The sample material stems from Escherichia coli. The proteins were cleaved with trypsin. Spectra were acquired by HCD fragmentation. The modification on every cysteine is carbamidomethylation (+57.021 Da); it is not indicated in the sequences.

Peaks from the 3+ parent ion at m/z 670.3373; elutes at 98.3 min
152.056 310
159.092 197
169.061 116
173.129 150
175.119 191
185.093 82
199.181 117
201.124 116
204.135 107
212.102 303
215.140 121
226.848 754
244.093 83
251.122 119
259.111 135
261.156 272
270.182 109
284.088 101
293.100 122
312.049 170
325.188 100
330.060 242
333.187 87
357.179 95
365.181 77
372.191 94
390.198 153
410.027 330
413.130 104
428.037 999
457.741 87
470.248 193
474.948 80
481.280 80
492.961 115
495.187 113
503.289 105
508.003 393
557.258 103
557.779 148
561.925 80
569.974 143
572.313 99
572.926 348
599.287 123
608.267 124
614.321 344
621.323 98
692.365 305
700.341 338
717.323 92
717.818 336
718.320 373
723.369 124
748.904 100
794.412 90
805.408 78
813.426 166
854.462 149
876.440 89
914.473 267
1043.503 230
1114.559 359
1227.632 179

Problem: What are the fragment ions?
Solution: y1 +R (175.119); y3 +GT (333.187); y4 +H (470.248); y5 +E (599.287); y6 +T (700.341); y7 +L (813.426); y8 +T (914.473); y8^2 (457.741); y9 +E (1043.503); y10 +A (1114.559); y10^2 (557.779); y11 +I (1227.632); y11^2 (614.321); y13^2 +GV (692.365); y14^2 +L (748.904); y16^2 +PN (854.462); y16^3 (569.974); b2-18 (169.061); b3-18 (284.088); b5-18 (495.187); b6-18 (608.267); int(LGV) (270.182); int(PNL) (325.188); int(PNLGV) (481.280)

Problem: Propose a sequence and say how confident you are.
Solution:
1) EGDPNLGVIAETLTEHGTR, 99%